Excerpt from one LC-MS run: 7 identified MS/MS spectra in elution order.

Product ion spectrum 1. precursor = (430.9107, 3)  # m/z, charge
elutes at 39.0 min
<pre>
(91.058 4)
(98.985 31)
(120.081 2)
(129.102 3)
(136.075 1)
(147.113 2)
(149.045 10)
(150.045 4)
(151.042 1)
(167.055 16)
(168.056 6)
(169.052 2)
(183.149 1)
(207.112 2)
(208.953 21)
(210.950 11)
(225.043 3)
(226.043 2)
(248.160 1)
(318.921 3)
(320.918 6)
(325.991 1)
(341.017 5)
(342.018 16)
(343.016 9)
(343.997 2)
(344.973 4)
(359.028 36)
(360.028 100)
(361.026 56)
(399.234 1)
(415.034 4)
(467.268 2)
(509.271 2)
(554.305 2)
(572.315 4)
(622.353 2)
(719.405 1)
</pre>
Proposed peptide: QRISSPLFNTK
Est. probability: 0.90
Calculated monoisotopic mass: 1289.7092 Da
Peaks accounted for:
<pre>
(91.058 4) [n/a]
(98.985 31) [n/a]
(120.081 2) [imm. F]
(129.102 3) [y1-H2O]
(136.075 1) [n/a]
(147.113 2) [y1]
(149.045 10) [n/a]
(150.045 4) [n/a]
(151.042 1) [n/a]
(167.055 16) [n/a]
(168.056 6) [n/a]
(169.052 2) [n/a]
(183.149 1) [n/a]
(207.112 2) [n/a]
(208.953 21) [n/a]
(210.950 11) [n/a]
(225.043 3) [n/a]
(226.043 2) [n/a]
(248.160 1) [y2]
(318.921 3) [n/a]
(320.918 6) [n/a]
(325.991 1) [n/a]
(341.017 5) [n/a]
(342.018 16) [n/a]
(343.016 9) [n/a]
(343.997 2) [n/a]
(344.973 4) [n/a]
(359.028 36) [n/a]
(360.028 100) [n/a]
(361.026 56) [n/a]
(399.234 1) [n/a]
(415.034 4) [n/a]
(467.268 2) [b4-H2O]
(509.271 2) [y4]
(554.305 2) [b5-H2O]
(572.315 4) [b5]
(622.353 2) [y5]
(719.405 1) [y6]
</pre>

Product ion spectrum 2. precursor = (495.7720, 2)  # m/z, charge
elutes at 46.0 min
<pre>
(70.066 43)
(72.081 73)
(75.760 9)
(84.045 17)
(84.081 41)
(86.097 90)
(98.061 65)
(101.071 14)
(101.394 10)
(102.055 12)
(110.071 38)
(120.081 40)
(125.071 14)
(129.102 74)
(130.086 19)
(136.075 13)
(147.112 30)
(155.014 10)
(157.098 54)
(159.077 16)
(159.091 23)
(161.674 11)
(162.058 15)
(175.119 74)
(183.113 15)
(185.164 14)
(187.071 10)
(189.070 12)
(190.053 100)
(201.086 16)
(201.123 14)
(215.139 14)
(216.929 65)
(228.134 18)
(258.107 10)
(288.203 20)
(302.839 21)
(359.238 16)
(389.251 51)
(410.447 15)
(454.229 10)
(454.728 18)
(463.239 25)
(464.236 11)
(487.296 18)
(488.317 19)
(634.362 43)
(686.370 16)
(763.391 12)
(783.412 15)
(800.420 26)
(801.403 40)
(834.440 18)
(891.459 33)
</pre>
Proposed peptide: VGAEFQALR
Est. probability: 0.99
Calculated monoisotopic mass: 989.5294 Da
Peaks accounted for:
<pre>
(70.066 43) [n/a]
(72.081 73) [imm. V]
(75.760 9) [n/a]
(84.045 17) [imm. E-H2O]
(84.081 41) [n/a]
(86.097 90) [imm. L/I]
(98.061 65) [n/a]
(101.071 14) [imm. Q]
(101.394 10) [n/a]
(102.055 12) [imm. E]
(110.071 38) [n/a]
(120.081 40) [imm. F]
(125.071 14) [n/a]
(129.102 74) [a2]
(130.086 19) [n/a]
(136.075 13) [n/a]
(147.112 30) [n/a]
(155.014 10) [n/a]
(157.098 54) [b2]
(159.077 16) [n/a]
(159.091 23) [n/a]
(161.674 11) [n/a]
(162.058 15) [n/a]
(175.119 74) [y1]
(183.113 15) [n/a]
(185.164 14) [n/a]
(187.071 10) [n/a]
(189.070 12) [n/a]
(190.053 100) [n/a]
(201.086 16) [n/a]
(201.123 14) [n/a]
(215.139 14) [n/a]
(216.929 65) [n/a]
(228.134 18) [b3]
(258.107 10) [int(GAE)]
(288.203 20) [y2]
(302.839 21) [n/a]
(359.238 16) [y3]
(389.251 51) [n/a]
(410.447 15) [n/a]
(454.229 10) [n/a]
(454.728 18) [n/a]
(463.239 25) [n/a]
(464.236 11) [n/a]
(487.296 18) [y4]
(488.317 19) [n/a]
(634.362 43) [y5]
(686.370 16) [n/a]
(763.391 12) [y6]
(783.412 15) [n/a]
(800.420 26) [n/a]
(801.403 40) [n/a]
(834.440 18) [y7]
(891.459 33) [y8]
</pre>

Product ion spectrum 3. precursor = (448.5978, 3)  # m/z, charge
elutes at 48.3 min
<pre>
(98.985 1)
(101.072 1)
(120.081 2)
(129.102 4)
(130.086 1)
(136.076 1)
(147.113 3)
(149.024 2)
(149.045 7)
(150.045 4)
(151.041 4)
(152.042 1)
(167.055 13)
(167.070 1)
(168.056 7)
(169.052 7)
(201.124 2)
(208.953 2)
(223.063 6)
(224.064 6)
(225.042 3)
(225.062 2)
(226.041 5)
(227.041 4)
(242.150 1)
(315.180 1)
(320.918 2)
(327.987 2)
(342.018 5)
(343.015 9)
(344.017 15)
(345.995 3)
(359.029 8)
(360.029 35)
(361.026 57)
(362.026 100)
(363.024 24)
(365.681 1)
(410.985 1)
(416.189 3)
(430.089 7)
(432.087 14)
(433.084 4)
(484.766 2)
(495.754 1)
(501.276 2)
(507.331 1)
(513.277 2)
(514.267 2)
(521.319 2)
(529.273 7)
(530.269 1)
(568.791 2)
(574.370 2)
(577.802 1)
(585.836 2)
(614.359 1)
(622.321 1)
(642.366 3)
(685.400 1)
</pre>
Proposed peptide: RSDGLLQLWKK
Est. probability: 0.90
Calculated monoisotopic mass: 1342.7721 Da
Peaks accounted for:
<pre>
(98.985 1) [n/a]
(101.072 1) [imm. Q]
(120.081 2) [n/a]
(129.102 4) [y1-H2O]
(130.086 1) [y1-NH3]
(136.076 1) [n/a]
(147.113 3) [y1]
(149.024 2) [n/a]
(149.045 7) [n/a]
(150.045 4) [n/a]
(151.041 4) [n/a]
(152.042 1) [n/a]
(167.055 13) [n/a]
(167.070 1) [n/a]
(168.056 7) [n/a]
(169.052 7) [n/a]
(201.124 2) [n/a]
(208.953 2) [n/a]
(223.063 6) [n/a]
(224.064 6) [n/a]
(225.042 3) [n/a]
(225.062 2) [n/a]
(226.041 5) [n/a]
(227.041 4) [n/a]
(242.150 1) [n/a]
(315.180 1) [n/a]
(320.918 2) [n/a]
(327.987 2) [n/a]
(342.018 5) [n/a]
(343.015 9) [n/a]
(344.017 15) [n/a]
(345.995 3) [n/a]
(359.029 8) [n/a]
(360.029 35) [n/a]
(361.026 57) [n/a]
(362.026 100) [n/a]
(363.024 24) [n/a]
(365.681 1) [n/a]
(410.985 1) [n/a]
(416.189 3) [b4]
(430.089 7) [n/a]
(432.087 14) [n/a]
(433.084 4) [n/a]
(484.766 2) [n/a]
(495.754 1) [n/a]
(501.276 2) [a5]
(507.331 1) [n/a]
(513.277 2) [n/a]
(514.267 2) [n/a]
(521.319 2) [n/a]
(529.273 7) [b5]
(530.269 1) [n/a]
(568.791 2) [n/a]
(574.370 2) [y4]
(577.802 1) [n/a]
(585.836 2) [n/a]
(614.359 1) [n/a]
(622.321 1) [n/a]
(642.366 3) [n/a]
(685.400 1) [y5-NH3]
</pre>

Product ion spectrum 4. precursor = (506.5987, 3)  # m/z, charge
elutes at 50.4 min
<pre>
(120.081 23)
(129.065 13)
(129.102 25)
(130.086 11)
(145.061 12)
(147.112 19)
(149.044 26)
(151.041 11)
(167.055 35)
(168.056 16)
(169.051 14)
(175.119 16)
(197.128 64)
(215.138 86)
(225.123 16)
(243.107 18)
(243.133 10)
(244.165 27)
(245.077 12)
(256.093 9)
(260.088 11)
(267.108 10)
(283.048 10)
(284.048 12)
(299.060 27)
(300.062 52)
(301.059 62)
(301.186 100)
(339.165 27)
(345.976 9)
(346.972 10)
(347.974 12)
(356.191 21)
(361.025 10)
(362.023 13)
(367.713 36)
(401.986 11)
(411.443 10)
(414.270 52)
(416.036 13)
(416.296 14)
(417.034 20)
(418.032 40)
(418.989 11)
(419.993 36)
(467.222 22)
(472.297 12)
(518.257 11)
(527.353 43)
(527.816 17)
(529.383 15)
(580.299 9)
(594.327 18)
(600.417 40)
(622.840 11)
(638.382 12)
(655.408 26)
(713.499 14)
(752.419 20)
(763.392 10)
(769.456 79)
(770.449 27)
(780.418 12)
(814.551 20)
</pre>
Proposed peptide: EGSGDEETLALLKR
Est. probability: 0.90
Calculated monoisotopic mass: 1516.7733 Da
Peaks accounted for:
<pre>
(120.081 23) [n/a]
(129.065 13) [n/a]
(129.102 25) [n/a]
(130.086 11) [n/a]
(145.061 12) [n/a]
(147.112 19) [n/a]
(149.044 26) [n/a]
(151.041 11) [n/a]
(167.055 35) [n/a]
(168.056 16) [n/a]
(169.051 14) [n/a]
(175.119 16) [y1]
(197.128 64) [n/a]
(215.138 86) [n/a]
(225.123 16) [n/a]
(243.107 18) [n/a]
(243.133 10) [n/a]
(244.165 27) [n/a]
(245.077 12) [n/a]
(256.093 9) [b3-H2O]
(260.088 11) [n/a]
(267.108 10) [n/a]
(283.048 10) [n/a]
(284.048 12) [n/a]
(299.060 27) [n/a]
(300.062 52) [n/a]
(301.059 62) [n/a]
(301.186 100) [n/a]
(339.165 27) [n/a]
(345.976 9) [n/a]
(346.972 10) [n/a]
(347.974 12) [n/a]
(356.191 21) [n/a]
(361.025 10) [n/a]
(362.023 13) [n/a]
(367.713 36) [n/a]
(401.986 11) [n/a]
(411.443 10) [n/a]
(414.270 52) [n/a]
(416.036 13) [n/a]
(416.296 14) [y3]
(417.034 20) [n/a]
(418.032 40) [n/a]
(418.989 11) [n/a]
(419.993 36) [n/a]
(467.222 22) [n/a]
(472.297 12) [y8^2+]
(518.257 11) [n/a]
(527.353 43) [n/a]
(527.816 17) [y9-H2O^2+]
(529.383 15) [y4]
(580.299 9) [n/a]
(594.327 18) [y10^2+]
(600.417 40) [y5]
(622.840 11) [y11^2+]
(638.382 12) [n/a]
(655.408 26) [n/a]
(713.499 14) [y6]
(752.419 20) [n/a]
(763.392 10) [n/a]
(769.456 79) [n/a]
(770.449 27) [n/a]
(780.418 12) [n/a]
(814.551 20) [y7]
</pre>
Likely co-fragmented peptide: ELNQLLGPK/2 at m/z 506.30, with y1 147.11, b2 243.13, y2 244.17, y3 301.19, y4 414.27, y5 527.35, y6 655.41, y7 769.46

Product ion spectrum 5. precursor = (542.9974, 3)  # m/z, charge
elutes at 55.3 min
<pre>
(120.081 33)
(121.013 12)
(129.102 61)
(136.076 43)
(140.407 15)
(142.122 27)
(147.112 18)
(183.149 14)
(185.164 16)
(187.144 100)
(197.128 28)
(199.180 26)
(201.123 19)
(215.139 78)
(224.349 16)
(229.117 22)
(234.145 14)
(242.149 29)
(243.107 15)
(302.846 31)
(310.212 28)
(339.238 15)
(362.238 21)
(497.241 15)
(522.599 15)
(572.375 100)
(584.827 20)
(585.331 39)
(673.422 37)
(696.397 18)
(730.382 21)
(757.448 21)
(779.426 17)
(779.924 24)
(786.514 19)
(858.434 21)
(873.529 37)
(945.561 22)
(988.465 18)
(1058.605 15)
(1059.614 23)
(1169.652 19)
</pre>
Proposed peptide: ITILQNASITPIKSK
Est. probability: 0.99
Calculated monoisotopic mass: 1625.9716 Da
Peaks accounted for:
<pre>
(120.081 33) [n/a]
(121.013 12) [n/a]
(129.102 61) [y1-H2O]
(136.076 43) [n/a]
(140.407 15) [n/a]
(142.122 27) [n/a]
(147.112 18) [y1]
(183.149 14) [n/a]
(185.164 16) [n/a]
(187.144 100) [a2]
(197.128 28) [b2-H2O]
(199.180 26) [n/a]
(201.123 19) [int(SI)]
(215.139 78) [b2]
(224.349 16) [n/a]
(229.117 22) [n/a]
(234.145 14) [y2]
(242.149 29) [int(LQ)]
(243.107 15) [int(QN)]
(302.846 31) [n/a]
(310.212 28) [b3-H2O]
(339.238 15) [int(PIK)]
(362.238 21) [y3]
(497.241 15) [n/a]
(522.599 15) [n/a]
(572.375 100) [y5]
(584.827 20) [n/a]
(585.331 39) [y11-NH3^2+]
(673.422 37) [y6]
(696.397 18) [n/a]
(730.382 21) [n/a]
(757.448 21) [y14^2+]
(779.426 17) [n/a]
(779.924 24) [n/a]
(786.514 19) [y7]
(858.434 21) [n/a]
(873.529 37) [y8]
(945.561 22) [n/a]
(988.465 18) [n/a]
(1058.605 15) [y10]
(1059.614 23) [n/a]
(1169.652 19) [y11-NH3]
</pre>

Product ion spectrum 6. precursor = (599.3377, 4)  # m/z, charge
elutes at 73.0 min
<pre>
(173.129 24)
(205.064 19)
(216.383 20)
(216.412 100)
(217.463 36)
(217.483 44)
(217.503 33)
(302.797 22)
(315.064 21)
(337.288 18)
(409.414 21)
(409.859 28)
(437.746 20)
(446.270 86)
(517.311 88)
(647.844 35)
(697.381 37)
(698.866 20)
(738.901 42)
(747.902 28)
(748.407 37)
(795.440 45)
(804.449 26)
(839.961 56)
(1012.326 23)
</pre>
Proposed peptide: SLM(ox)NRAELLLHVTIAAQAGLTR
Est. probability: 0.90
Calculated monoisotopic mass: 2393.3213 Da
Peaks accounted for:
<pre>
(173.129 24) [a2]
(205.064 19) [n/a]
(216.383 20) [n/a]
(216.412 100) [n/a]
(217.463 36) [n/a]
(217.483 44) [n/a]
(217.503 33) [n/a]
(302.797 22) [n/a]
(315.064 21) [n/a]
(337.288 18) [n/a]
(409.414 21) [n/a]
(409.859 28) [n/a]
(437.746 20) [n/a]
(446.270 86) [y4]
(517.311 88) [y5]
(647.844 35) [b11^2+]
(697.381 37) [b12^2+]
(698.866 20) [n/a]
(738.901 42) [b13-H2O^2+]
(747.902 28) [b13^2+]
(748.407 37) [b13^2+ isotope]
(795.440 45) [b14-H2O^2+]
(804.449 26) [b14^2+]
(839.961 56) [b15^2+]
(1012.326 23) [n/a]
</pre>

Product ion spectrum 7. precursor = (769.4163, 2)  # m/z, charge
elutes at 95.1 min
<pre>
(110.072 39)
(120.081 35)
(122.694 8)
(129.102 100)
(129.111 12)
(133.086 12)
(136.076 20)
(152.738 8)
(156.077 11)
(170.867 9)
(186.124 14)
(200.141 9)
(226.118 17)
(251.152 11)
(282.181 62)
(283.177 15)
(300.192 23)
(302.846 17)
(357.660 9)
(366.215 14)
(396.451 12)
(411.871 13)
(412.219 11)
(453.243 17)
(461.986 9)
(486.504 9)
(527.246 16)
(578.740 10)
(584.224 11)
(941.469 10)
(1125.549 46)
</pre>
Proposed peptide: VSILPDVVFDSPLH
Est. probability: 0.90
Calculated monoisotopic mass: 1536.8188 Da
Peaks accounted for:
<pre>
(110.072 39) [imm. H]
(120.081 35) [imm. F]
(122.694 8) [n/a]
(129.102 100) [n/a]
(129.111 12) [n/a]
(133.086 12) [n/a]
(136.076 20) [n/a]
(152.738 8) [n/a]
(156.077 11) [y1]
(170.867 9) [n/a]
(186.124 14) [n/a]
(200.141 9) [n/a]
(226.118 17) [n/a]
(251.152 11) [y2-H2O]
(282.181 62) [b3-H2O]
(283.177 15) [n/a]
(300.192 23) [b3]
(302.846 17) [n/a]
(357.660 9) [n/a]
(366.215 14) [y3]
(396.451 12) [n/a]
(411.871 13) [n/a]
(412.219 11) [n/a]
(453.243 17) [y4]
(461.986 9) [n/a]
(486.504 9) [n/a]
(527.246 16) [n/a]
(578.740 10) [n/a]
(584.224 11) [n/a]
(941.469 10) [n/a]
(1125.549 46) [y10]
</pre>

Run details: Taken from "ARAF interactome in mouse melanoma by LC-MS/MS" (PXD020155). Sample species: Mus musculus. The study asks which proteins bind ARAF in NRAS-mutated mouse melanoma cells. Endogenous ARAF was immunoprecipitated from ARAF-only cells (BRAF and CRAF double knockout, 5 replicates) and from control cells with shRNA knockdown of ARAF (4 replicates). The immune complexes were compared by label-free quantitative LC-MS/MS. The digesting enzyme was trypsin. Fragmentation was carried out by HCD, with Q Exactive HF-X as the instrument.